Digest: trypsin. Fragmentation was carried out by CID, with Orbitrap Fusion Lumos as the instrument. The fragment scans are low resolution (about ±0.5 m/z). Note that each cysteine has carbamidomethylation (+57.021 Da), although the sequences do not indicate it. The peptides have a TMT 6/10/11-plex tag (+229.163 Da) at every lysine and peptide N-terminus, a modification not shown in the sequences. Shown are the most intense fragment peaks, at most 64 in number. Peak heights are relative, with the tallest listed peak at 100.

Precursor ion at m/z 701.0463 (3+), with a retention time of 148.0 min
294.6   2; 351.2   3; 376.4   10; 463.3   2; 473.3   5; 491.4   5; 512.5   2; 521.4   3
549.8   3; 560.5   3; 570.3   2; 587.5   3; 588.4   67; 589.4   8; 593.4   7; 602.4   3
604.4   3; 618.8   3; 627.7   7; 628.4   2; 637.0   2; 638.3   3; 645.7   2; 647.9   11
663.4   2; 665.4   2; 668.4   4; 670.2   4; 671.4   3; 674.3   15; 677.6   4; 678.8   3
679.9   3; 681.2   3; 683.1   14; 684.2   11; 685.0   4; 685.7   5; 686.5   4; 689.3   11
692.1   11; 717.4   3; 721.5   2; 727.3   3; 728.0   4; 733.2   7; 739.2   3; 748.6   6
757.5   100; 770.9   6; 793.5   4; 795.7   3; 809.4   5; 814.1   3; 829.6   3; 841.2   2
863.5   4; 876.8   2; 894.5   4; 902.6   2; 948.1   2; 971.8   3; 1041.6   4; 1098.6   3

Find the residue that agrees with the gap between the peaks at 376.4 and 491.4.
For a gap of 115.0, the match is aspartate (D), with residue mass 115.0.

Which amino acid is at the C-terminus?
K, that is, lysine.

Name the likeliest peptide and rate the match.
{"ISSFETFGSSQLPDK": "almost certain"}

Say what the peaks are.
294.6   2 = none; 351.2   3 = none; 376.4   10 = y(1)+; 463.3   2 = none; 473.3   5 = y(2)-H2O+; 491.4   5 = y(2)+; 512.5   2 = none; 521.4   3 = none
549.8   3 = b(8)++; 560.5   3 = none; 570.3   2 = none; 587.5   3 = none; 588.4   67 = y(3)+; 589.4   8 = y(3)+ iso1; 593.4   7 = none; 602.4   3 = none
604.4   3 = y(9)++; 618.8   3 = none; 627.7   7 = none; 628.4   2 = none; 637.0   2 = none; 638.3   3 = none; 645.7   2 = none; 647.9   11 = none
663.4   2 = none; 665.4   2 = none; 668.4   4 = none; 670.2   4 = none; 671.4   3 = none; 674.3   15 = none; 677.6   4 = none; 678.8   3 = none
679.9   3 = none; 681.2   3 = none; 683.1   14 = none; 684.2   11 = none; 685.0   4 = none; 685.7   5 = none; 686.5   4 = none; 689.3   11 = none
692.1   11 = b(11)-H2O++; 717.4   3 = none; 721.5   2 = none; 727.3   3 = none; 728.0   4 = none; 733.2   7 = none; 739.2   3 = none; 748.6   6 = none
757.5   100 = b(12)++; 770.9   6 = none; 793.5   4 = b(5)+; 795.7   3 = none; 809.4   5 = none; 814.1   3 = none; 829.6   3 = y(5)+; 841.2   2 = none
863.5   4 = b(14)++; 876.8   2 = none; 894.5   4 = b(6)+; 902.6   2 = none; 948.1   2 = none; 971.8   3 = none; 1041.6   4 = b(7)+; 1098.6   3 = b(8)+

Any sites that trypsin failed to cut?
No missed cleavages.

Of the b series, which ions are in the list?
b5, b6, b7, b8, b12 and b14.

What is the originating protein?
Pro-interleukin-16 (IL16, Q14005), residues 843 to 857.

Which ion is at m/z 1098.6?
Ion: b(8)+. m/z: 1098.6. Corresponds to the first 8 residues (ISSFETFG), charge 1+.